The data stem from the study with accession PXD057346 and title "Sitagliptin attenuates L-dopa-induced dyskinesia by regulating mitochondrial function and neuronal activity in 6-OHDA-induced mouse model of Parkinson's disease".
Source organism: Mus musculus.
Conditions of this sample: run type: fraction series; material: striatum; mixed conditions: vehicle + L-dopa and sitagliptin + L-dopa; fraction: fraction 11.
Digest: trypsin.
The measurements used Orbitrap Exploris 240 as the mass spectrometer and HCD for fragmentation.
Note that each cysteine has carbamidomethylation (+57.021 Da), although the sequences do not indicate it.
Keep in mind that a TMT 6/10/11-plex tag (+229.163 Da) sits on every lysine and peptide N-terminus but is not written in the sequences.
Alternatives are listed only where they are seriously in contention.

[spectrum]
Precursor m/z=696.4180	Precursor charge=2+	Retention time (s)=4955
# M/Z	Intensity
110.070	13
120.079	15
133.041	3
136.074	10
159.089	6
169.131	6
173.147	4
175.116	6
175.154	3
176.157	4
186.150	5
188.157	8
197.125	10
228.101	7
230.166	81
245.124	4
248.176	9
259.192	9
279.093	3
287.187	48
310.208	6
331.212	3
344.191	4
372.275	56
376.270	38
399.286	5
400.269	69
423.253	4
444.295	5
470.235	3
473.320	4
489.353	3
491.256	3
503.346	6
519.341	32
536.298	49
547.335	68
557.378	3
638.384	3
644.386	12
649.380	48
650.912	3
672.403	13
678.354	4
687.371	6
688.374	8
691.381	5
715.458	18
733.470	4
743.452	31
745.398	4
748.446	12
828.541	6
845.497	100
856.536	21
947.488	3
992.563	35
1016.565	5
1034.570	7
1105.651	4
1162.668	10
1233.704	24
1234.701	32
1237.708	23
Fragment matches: y1 +K (376.270), y2 +C (536.298), y3 +L (649.380), y4 +V (748.446), y5 +P (845.497), y5^2 (423.253), y6 +F (992.563), y7 +I (1105.651), b1 +G (287.187), b2 +I (400.269), b3 +F (547.335), b4 +P (644.386), b5 +V (743.452), b6 +L (856.536), b7 +C (1016.565), a1 (259.192), a2 (372.275), a3 (519.341), a5 (715.458), a6 (828.541), int PV-CO (169.131), int PV (197.125), int FP (245.124), int PVL (310.208), int FPV (344.191), int PVLC (470.235), F immonium (120.079), C(cam) immonium (133.041), whole tag (230.166)
Best hit: GIFPVLCK
Est. probability: 99%
Precursor error: -14.2 ppm; Bond coverage: 7 of 7; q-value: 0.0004; Source protein: Pyruvate kinase PKM (Pkm, P52480); Position in protein: 468-475; Residues whose order the peaks leave open: none